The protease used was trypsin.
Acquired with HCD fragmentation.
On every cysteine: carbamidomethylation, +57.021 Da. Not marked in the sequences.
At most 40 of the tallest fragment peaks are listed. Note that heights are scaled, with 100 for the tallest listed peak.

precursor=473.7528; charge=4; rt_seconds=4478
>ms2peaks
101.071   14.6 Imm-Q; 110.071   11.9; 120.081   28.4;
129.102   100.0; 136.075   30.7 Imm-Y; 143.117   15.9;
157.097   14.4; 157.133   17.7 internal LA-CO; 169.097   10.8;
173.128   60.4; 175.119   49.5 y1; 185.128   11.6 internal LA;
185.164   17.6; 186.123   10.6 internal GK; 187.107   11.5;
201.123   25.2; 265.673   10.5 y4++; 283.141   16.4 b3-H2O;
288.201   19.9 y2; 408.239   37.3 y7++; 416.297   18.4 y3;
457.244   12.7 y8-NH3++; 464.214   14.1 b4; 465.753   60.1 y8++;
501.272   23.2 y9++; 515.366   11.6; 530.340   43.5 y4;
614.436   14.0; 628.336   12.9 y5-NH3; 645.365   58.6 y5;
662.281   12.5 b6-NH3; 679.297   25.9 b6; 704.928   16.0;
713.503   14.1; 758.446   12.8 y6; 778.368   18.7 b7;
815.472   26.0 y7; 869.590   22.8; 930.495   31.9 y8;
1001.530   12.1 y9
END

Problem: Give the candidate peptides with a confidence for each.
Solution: DGKYSQVLAN(deam)GLDNKLR (prob. 99%)
Further peaks fit a co-eluting peptide: TVGVEPAADGKGVVVVIKR, 4+, precursor 474.28. Ions: b2 201.123, y4 515.366, y5 614.436, y6 713.503, y8 869.590